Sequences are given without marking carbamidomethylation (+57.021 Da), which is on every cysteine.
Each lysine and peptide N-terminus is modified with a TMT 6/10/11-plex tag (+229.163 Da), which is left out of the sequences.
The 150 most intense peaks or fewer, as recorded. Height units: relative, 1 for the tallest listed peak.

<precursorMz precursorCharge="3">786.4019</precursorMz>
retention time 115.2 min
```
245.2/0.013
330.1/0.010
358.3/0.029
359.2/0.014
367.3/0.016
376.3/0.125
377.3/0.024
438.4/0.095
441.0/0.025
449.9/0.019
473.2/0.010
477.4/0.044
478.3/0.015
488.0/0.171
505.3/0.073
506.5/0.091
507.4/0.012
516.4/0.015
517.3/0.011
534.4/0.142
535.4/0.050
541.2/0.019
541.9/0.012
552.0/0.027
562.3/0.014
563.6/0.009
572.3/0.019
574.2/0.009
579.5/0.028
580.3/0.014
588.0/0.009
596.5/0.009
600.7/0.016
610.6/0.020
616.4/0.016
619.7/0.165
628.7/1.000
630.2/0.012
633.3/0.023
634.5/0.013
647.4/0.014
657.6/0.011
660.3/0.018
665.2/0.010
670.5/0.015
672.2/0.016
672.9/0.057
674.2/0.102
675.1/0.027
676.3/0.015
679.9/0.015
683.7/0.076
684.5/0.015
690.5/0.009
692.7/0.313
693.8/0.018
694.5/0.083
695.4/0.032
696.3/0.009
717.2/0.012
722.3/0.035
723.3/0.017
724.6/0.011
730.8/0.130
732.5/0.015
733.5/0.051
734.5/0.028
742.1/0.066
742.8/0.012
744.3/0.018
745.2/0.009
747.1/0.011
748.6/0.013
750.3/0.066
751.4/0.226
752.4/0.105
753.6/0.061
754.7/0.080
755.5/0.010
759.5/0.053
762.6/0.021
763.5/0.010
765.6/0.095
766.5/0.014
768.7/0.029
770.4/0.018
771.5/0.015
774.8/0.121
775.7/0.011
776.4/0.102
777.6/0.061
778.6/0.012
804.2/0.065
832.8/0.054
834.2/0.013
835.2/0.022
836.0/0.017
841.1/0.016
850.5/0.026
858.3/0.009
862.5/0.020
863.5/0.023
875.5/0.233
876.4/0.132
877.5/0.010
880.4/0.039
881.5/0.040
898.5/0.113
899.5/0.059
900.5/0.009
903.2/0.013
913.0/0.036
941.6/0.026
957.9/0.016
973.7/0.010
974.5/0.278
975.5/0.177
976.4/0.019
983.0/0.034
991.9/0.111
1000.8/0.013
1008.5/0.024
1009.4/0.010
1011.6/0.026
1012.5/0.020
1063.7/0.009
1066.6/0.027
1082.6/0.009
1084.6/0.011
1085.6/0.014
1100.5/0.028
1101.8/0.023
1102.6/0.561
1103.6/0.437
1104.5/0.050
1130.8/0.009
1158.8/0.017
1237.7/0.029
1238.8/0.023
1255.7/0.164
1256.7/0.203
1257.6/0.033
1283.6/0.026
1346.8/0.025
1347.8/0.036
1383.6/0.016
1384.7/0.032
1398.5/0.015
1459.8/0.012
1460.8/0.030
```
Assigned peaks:
- y1 +K, 376.3
- y2 +T, 477.4
- y3 +G, 534.4
- y4 +C, 694.5
- y5 +G, 751.4
- y6 +M[Oxidation], 898.5
- y7 +L, 1011.6
- y7 2+, 506.5
- y9 +PF, 1255.7
- y9 2+, 628.7
- y10 2+ +Q, 692.7
- y11 2+ +V, 742.1
- b5, 776.4
- b6 +V, 875.5
- b6 2+, 438.4
- b7 +V, 974.5
- b7 2+, 488.0
- b8 +Q, 1102.6
- b8 2+, 552.0
- b10 +PF, 1346.8
- b10 2+, 674.2
- b11 2+ +L, 730.8
- y1-H2O, 358.3
- y6-H2O, 880.4
- y6-NH3, 881.5
- y1 iso1, 377.3
- y2 iso1, 478.3
- y3 iso1, 535.4
- y4 iso1, 695.4
- y5 iso1, 752.4
- b5 iso1, 777.6
- b6 iso1, 876.4
- b7 iso1, 975.5
- y7 iso1, 1012.5
- b8 iso1, 1103.6
Peptide call: ENSSEVVQPFLM[Oxidation]GCGTK - high
Modified residues: oxidation on M12
Precursor error: +1.3 ppm
Residues whose order the peaks leave open: E1-E5, P9-F10

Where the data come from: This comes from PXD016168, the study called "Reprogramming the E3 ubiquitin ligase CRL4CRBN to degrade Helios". Biological source: Homo sapiens. Recorded for this sample: run type: fraction series; strain: Jurkat; material: cells; health: T-cell acute lymphoblastic leukemia cell line; time: 4 hours; tmt channels: vehicle (DMSO) x3, ALV1 1 µM, ALV2 1 µM; fraction: 24. The proteins were cleaved with trypsin. The mass spectrometer used was Orbitrap Fusion Lumos, with CID as the fragmentation method. Expect fragment mass errors of up to 0.5 m/z.